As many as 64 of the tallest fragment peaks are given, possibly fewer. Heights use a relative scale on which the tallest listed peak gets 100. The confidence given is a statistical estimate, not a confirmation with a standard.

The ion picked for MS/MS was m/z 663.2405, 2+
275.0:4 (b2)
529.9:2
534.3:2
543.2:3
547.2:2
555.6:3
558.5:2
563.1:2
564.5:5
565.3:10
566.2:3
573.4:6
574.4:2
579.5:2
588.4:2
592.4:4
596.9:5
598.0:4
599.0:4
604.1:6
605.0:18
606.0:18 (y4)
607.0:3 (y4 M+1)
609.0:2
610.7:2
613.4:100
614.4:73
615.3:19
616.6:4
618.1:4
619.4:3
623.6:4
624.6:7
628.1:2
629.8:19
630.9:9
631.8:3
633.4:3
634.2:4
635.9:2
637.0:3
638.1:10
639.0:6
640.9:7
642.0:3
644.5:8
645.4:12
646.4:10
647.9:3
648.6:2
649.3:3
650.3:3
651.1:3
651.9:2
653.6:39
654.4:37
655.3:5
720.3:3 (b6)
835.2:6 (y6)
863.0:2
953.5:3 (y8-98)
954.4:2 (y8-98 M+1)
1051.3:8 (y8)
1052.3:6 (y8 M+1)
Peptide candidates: {"NC(+57.02)SETQYES(+79.97)K": "highly likely"}
Modified residues: carbamidomethylation on C2 and phosphorylation on S9
Elemental formula: C49H77N14O25PS
Error: +1.6 ppm
Intensity explained: 9%
Backbone bonds with an ion: 3 of 9
Source protein: 14-3-3 protein gamma (Ywhag, P61982)
Location: 111-120
Taxon: Mus musculus
Order taken from the database: N1-C2, S3-E4, T5-Q6, Y7-K10

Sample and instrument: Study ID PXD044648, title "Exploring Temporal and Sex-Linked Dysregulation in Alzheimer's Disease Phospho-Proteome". Species sampled: Mus musculus. Conditions of this sample: material: hippocampus; time: 9 months of age; extract: TiO2-enriched phosphopeptides. Cleavage enzyme: trypsin. Instrument: LTQ Orbitrap Elite; fragmentation: CID. MS2 resolution: low (0.5 m/z tolerance).